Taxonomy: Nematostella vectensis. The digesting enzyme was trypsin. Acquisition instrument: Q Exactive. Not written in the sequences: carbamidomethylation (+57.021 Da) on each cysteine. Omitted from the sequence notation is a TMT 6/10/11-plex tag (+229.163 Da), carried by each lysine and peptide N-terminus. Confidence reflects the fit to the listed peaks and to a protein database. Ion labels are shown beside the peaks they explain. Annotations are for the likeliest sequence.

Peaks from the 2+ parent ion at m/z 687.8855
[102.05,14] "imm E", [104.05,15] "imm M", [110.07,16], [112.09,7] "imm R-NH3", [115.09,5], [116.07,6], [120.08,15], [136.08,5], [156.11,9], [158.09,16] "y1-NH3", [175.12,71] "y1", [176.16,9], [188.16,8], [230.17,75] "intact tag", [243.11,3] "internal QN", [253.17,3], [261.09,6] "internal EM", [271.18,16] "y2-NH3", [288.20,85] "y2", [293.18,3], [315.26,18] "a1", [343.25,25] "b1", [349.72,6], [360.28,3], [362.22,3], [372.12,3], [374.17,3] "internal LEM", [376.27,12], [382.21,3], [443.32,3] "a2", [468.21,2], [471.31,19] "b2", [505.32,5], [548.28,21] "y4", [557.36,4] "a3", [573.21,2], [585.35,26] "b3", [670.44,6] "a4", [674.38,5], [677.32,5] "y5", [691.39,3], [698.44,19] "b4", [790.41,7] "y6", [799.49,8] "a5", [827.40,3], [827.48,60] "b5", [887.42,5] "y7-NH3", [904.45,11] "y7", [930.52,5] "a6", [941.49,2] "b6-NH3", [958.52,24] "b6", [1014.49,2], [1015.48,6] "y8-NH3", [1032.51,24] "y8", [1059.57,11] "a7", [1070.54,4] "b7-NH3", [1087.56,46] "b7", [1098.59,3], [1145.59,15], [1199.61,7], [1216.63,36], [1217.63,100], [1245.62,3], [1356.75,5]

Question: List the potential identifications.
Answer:
1. LQNLEMELR [very high]

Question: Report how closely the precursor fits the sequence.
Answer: The mass error is +1.8 ppm, as the calculated m/z is 687.8843.

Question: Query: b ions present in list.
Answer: b1, b2, b3, b4, b5, b6 and b7.